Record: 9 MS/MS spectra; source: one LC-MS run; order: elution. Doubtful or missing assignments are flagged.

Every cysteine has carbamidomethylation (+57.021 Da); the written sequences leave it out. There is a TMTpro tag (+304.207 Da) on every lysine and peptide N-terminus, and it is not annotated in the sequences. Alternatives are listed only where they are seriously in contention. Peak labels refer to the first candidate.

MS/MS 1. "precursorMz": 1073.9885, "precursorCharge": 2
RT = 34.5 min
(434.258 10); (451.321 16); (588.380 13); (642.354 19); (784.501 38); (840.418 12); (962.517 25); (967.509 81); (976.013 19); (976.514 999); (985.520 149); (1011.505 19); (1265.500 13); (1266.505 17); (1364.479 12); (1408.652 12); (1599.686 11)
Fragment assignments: y1+ +K = 451.321, y2+ +H = 588.380, y4+ +PV = 784.501, b1+ +E = 434.258, b3+ +AH = 642.354, b5-H3PO4+ = 840.418, b8-H3PO4+ = 1265.500, b8-H3PO4+ isotope = 1266.505
Call: EAHS[Phospho]ES[Phospho]EEPVHK
How sure: very likely, 90%

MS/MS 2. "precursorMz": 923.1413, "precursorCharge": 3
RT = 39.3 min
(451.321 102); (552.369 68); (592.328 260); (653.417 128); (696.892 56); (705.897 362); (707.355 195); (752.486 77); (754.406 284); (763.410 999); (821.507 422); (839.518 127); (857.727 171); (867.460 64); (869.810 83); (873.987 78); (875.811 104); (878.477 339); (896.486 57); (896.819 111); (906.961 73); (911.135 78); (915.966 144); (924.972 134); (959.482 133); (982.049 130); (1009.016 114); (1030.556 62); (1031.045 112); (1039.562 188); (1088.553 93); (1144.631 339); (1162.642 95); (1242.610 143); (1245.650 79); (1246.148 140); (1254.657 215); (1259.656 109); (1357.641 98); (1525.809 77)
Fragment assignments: y1+ +K = 451.321, y2+ +T = 552.369, y3+ +T = 653.417, y4+ +V = 752.486, y8+ = 1242.610, y9+ +D = 1357.641, y12++ +RKD = 1031.045, y13++ +D = 1088.553, b3+ +TAD = 592.328, b4+ +D = 707.355, b7++ +RKD = 705.897, b8+ +D = 1525.809, b8++ = 763.410, b10++ +HA = 867.460, b11++ +D = 924.972, y5-H3PO4+ = 821.507, y8-H3PO4+ = 1144.631, y9-H3PO4+ = 1259.656, y12-H3PO4++ = 982.049, y13-H3PO4++ = 1039.562, b7-H2O++ = 696.892, b8-H2O++ = 754.406, b11-H2O++ = 915.966, b12-H3PO4++ = 959.482, b13-H3PO4++ = 1009.016
Call: TADDRKDDHADS[Phospho]VTTK
How sure: near certain, 99%

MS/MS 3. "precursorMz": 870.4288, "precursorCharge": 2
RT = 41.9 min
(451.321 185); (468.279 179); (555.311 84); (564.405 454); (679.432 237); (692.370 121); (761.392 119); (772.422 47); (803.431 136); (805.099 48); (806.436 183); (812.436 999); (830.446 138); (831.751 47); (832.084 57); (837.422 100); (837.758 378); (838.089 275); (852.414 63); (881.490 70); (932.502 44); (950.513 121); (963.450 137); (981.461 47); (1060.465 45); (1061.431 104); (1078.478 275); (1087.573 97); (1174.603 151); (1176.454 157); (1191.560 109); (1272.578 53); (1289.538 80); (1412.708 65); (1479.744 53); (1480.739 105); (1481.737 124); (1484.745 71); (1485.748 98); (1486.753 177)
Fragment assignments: y1+ +K = 451.321, y2+ +I = 564.405, y3+ +D = 679.432, y5+ +SD = 881.490, y8+ +SHS[Phospho] = 1272.578, b1+ +Y = 468.279, b2+ +S = 555.311, b3+ +H = 692.370, b6+ +S[Phospho]SD = 1061.431, b7+ +D = 1176.454, b8+ +I = 1289.538, y6-H3PO4+ = 950.513, y7-H3PO4+ = 1087.573, y8-H3PO4+ = 1174.603, b4-H3PO4+ = 761.392, b6-H3PO4+ = 963.450, b7-H3PO4+ = 1078.478, b8-H3PO4+ = 1191.560
Call: YSHS[Phospho]SDDIK
How sure: near certain, 98%

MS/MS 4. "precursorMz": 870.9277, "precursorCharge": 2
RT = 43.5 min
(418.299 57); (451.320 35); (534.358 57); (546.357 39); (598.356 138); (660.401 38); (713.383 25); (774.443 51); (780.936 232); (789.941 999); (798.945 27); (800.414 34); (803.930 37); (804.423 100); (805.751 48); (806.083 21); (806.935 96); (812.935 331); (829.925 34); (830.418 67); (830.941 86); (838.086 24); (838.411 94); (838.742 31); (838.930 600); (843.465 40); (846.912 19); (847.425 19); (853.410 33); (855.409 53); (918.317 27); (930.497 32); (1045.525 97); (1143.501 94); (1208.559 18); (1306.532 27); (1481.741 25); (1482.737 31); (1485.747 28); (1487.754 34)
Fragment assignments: y1+ +K = 451.320, y2+ +M[Oxidation] = 598.356, y3+ +D = 713.383, y4+ +S = 800.414, b1+ +L = 418.299, b2+ +Q = 546.357, b3+ +N = 660.401, b4+ +N = 774.443, b7+ +S[Phospho]SD = 1143.501, y2-CH4SO+ = 534.358, y8-NH3+ = 1306.532, b5-H3PO4+ = 843.465, b6-H3PO4+ = 930.497, b7-H3PO4+ = 1045.525, parent-CH4SO++ = 838.930
Call: LQNNS[Phospho]SDM[Oxidation]K
How sure: very likely, 95%

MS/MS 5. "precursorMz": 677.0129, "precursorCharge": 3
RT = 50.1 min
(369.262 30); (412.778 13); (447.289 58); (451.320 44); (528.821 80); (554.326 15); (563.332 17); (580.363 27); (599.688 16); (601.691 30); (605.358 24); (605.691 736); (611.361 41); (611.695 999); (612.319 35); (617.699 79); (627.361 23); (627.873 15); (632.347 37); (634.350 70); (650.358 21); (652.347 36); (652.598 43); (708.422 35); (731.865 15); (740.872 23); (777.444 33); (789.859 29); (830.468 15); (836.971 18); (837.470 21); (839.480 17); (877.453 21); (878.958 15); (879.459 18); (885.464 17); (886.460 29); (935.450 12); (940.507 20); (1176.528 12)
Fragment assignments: y1+ +K = 451.320, y2+ +E = 580.363, y3+ +Q = 708.422, b1++ +K = 369.262, b2++ +S = 412.778, b7++ = 789.859, y2-NH3+ = 563.332, y4-H3PO4+ = 777.444, y5-H3PO4+ = 940.507, b3-H3PO4++ = 447.289, b4-H3PO4++ = 528.821, b5-H3PO4++ = 612.319, b7-H3PO4++ = 740.872
Call: KSS[Phospho]YS[Phospho]QEK
How sure: very likely, 90%
Runners-up: KS[Phospho]SYS[Phospho]QEK (long shot, 5%)

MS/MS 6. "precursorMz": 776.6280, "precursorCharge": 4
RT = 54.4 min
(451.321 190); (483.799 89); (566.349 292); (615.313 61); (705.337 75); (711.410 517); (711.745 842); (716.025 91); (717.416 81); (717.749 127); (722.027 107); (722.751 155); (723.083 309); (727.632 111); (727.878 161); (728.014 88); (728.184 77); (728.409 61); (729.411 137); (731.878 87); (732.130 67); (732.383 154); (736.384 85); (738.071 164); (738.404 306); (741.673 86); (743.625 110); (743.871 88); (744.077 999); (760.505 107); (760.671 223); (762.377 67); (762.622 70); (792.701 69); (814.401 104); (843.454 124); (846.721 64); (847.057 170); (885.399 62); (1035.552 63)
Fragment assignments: y1+ +K = 451.321, y2+ +D = 566.349, y3+ +Y = 729.411, y4+ +N = 843.454, b3++ +KND = 483.799, b16+++ = 846.721, b16+++ isotope = 847.057
Call: KNDVGS[Phospho]VHM[Oxidation]DENTENYDK
How sure: toss-up, 55%
Runners-up: KNDVGSVHM[Oxidation]DENT[Phospho]ENYDK (long shot, 35%)

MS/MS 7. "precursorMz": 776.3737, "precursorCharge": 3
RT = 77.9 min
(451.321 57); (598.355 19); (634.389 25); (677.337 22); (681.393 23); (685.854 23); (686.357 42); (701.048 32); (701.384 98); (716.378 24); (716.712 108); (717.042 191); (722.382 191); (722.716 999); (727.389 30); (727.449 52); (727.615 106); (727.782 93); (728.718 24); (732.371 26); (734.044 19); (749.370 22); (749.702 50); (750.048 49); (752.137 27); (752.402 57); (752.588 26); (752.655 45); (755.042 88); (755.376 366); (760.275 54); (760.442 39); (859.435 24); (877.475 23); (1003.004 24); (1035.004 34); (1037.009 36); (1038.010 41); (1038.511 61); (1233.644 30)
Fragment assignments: y1+ +K = 451.321, y2+ +M[Oxidation] = 598.355, y4+ +NM[Oxidation] = 859.435, b3+ +FLS[Phospho] = 732.371, y3-CH4SO+ = 681.393, b3-H3PO4+ = 634.389, b5-H3PO4+ = 877.475, b8-H3PO4+ = 1233.644, b9-H3PO4++ = 685.854, parent-CH4SO+++ = 755.042
Call: FLS[Phospho]NELNEHNM[Oxidation]M[Oxidation]K
How sure: very likely, 90%

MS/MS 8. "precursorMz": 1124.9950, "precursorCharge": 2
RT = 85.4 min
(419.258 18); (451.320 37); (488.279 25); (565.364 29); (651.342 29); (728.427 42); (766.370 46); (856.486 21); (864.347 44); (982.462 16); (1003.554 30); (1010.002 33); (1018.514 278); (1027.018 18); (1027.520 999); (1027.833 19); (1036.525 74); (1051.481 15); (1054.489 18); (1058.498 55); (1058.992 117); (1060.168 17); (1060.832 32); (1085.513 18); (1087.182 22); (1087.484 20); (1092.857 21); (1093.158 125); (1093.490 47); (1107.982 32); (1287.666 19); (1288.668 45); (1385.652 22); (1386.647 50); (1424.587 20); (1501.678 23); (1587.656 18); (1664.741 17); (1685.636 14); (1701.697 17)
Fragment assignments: y1+ +K = 451.320, y2+ +N = 565.364, y3+ +Y = 728.427, y4+ +Q = 856.486, y5+ +F = 1003.554, y8+ +TNS[Phospho] = 1385.652, b1+ +N = 419.258, b4+ +S[Phospho]YD = 864.347, y8-H3PO4+ = 1287.666, b2-H3PO4+ = 488.279, b3-H3PO4+ = 651.342, b4-H3PO4+ = 766.370
Call: NS[Phospho]YDTNS[Phospho]FQYNK
How sure: toss-up, 55%
Runners-up: NS[Phospho]YDT[Phospho]NSFQYNK (long shot, 30%)

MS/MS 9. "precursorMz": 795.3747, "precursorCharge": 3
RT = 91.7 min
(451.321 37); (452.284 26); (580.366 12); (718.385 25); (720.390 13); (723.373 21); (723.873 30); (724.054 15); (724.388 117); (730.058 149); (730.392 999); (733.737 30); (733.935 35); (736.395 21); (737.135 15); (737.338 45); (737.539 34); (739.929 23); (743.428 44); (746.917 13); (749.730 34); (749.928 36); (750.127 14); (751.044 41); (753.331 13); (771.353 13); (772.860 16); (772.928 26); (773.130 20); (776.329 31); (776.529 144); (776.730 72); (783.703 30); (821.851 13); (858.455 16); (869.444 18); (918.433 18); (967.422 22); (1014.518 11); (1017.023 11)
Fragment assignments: y1+ +K = 451.321, y2+ +E = 580.366, y3+ +Y = 743.428, y4+ +D = 858.455, b1+ +F = 452.284
Call: FPSTGS[Phospho]S[Phospho]RLEDYEK
How sure: long shot, 25%
Runners-up: FPS[Phospho]TGSS[Phospho]RLEDYEK (long shot, 20%); FPS[Phospho]TGS[Phospho]SRLEDYEK (long shot, 15%); FPS[Phospho]T[Phospho]GSSRLEDYEK (long shot, 10%)

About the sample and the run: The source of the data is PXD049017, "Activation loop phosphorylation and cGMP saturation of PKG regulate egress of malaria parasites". The sample is from Plasmodium falciparum 3D7. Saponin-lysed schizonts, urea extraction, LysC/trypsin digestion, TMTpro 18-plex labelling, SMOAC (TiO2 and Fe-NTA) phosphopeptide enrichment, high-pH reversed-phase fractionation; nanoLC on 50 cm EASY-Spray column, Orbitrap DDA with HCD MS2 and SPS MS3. Conditions of this sample: strain: 3D7; material: schizonts; treatment: compound 2 for 2 h then washout for 15 min; extract: phosphopeptides (SMOAC TiO2 and Fe-NTA), high pH reversed-phase fraction; tmt mix: PKG-GFP control, pkg T695A and pkg T695E lines (rapamycin treated), 3 biological x 2 technical replicates; fraction: 4. Cleaved with trypsin. Peptides were fragmented with CID and the spectra were recorded on Orbitrap Eclipse.